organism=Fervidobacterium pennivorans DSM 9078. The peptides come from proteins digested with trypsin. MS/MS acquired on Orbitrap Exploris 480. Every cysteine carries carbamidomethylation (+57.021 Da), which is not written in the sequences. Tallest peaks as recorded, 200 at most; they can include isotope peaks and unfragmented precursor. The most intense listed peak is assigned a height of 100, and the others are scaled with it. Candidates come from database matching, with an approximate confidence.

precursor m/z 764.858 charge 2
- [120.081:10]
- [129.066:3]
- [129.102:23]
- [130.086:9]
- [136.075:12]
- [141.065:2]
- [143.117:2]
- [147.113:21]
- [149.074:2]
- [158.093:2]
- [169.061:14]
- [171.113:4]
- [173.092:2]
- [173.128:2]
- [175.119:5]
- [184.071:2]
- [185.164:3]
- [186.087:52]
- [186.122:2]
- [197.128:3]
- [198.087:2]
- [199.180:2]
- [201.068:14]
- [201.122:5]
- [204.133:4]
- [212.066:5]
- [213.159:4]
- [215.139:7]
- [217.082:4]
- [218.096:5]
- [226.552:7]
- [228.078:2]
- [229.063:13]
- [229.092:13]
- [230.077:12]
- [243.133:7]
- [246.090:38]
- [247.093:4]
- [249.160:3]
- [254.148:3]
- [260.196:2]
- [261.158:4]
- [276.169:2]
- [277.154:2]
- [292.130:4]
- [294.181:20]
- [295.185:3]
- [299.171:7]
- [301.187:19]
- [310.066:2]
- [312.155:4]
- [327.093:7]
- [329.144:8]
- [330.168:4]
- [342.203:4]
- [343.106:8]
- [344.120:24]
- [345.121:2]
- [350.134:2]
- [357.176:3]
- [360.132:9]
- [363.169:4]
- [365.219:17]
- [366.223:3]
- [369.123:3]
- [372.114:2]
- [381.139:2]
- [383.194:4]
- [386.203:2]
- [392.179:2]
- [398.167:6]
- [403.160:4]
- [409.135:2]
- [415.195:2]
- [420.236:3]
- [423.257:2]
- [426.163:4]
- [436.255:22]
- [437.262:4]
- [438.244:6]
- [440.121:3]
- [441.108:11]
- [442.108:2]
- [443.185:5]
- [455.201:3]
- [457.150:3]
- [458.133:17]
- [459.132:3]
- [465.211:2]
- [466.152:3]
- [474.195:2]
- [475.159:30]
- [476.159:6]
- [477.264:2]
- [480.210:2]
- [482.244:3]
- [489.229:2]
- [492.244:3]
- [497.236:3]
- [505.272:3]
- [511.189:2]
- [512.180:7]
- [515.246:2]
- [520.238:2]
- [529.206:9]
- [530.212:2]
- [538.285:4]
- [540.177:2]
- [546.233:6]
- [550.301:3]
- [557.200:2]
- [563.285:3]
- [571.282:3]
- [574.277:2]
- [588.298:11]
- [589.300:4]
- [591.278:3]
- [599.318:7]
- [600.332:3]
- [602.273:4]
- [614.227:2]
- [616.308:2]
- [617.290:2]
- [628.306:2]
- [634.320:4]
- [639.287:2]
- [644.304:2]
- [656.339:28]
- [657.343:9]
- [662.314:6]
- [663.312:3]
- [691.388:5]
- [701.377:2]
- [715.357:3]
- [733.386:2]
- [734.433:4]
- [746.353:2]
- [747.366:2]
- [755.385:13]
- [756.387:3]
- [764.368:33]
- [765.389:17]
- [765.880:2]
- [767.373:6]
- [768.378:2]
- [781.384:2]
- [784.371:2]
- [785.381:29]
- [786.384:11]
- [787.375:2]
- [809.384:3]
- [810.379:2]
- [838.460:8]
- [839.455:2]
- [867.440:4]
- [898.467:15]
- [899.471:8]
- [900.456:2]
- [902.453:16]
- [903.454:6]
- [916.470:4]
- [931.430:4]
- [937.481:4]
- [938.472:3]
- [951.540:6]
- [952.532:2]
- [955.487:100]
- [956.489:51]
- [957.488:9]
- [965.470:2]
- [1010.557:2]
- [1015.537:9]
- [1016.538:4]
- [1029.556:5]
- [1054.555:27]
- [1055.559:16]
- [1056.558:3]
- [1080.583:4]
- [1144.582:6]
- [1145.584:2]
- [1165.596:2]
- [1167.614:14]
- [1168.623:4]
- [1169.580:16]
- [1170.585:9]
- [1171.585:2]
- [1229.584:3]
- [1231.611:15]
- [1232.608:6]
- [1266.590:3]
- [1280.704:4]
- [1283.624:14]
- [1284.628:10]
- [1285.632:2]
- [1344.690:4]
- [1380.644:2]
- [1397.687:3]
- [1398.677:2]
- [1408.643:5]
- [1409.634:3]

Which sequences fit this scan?
  MNNDVGLEGYAAFK (99%)

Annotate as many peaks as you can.
- 955.487: y(9)
- 956.489: y(9) isotope
- 246.090: b(2)
- 475.159: b(4)
- 785.381: y(7)
- 656.339: y(6)
- 1054.555: y(10)
- 344.120: int. NND
- 129.102: y(1)-H2O
- 436.255: y(4)
- 147.113: y(1)
- 294.181: y(2)
- 458.133: b(4)-NH3
- 365.219: y(3)
- 1055.559: y(10) isotope
- 1169.580: y(11)
- 898.467: y(8)
- 1283.624: y(12)
- 229.092: int. NN
- 229.063: b(2)-NH3
- 230.077: int. ND
- 136.075: imm. Y
- 786.384: y(7) isotope
- 1284.628: y(12) isotope
- 120.081: imm. F
- 657.343: y(6) isotope
- 130.086: y(1)-NH3
- 957.488: y(9) 2nd isotope
- 360.132: b(3)
- 1170.585: y(11) isotope
- 343.106: b(3)-NH3
- 899.471: y(8) isotope
- 329.144: int. NDV
- 243.133: int. LE
- 215.139: int. LE-CO
- 599.318: y(5)
- 476.159: b(4) isotope
- 767.373: y(7)-H2O
- 443.185: int. NNDV
- 218.096: a(2)
- 247.093: b(2) isotope
- 171.113: int. GL
- 292.130: int. GYA
- 437.262: y(4) isotope
- 937.481: y(9)-H2O
- 366.223: y(3) isotope
- 459.132: b(4)-NH3 isotope
- 1056.558: y(10) 2nd isotope
- 457.150: b(4)-H2O
- 1266.590: y(12)-NH3
- 295.185: y(2) isotope
- 357.176: int. GLEG
- 277.154: y(2)-NH3
- 557.200: b(5)-NH3
- 345.121: int. NND isotope
- 143.117: int. GL-CO
- 1285.632: y(12) 2nd isotope
- 1171.585: y(11) 2nd isotope
- 768.378: y(7)-H2O isotope
- 1380.644: y(13)-NH3
- 614.227: b(6)-NH3
- 350.134: int. EGY
- 276.169: y(2)-H2O
- 228.078: b(2)-H2O

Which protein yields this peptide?
Amino acid/amide ABC transporter substrate-binding protein, HAAT family (Ferpe_0633, H9UB69), residues 172 to 185.

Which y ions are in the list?
y1, y2, y3, y4, y5, y6, y7, y8, y9, y10, y11 and y12.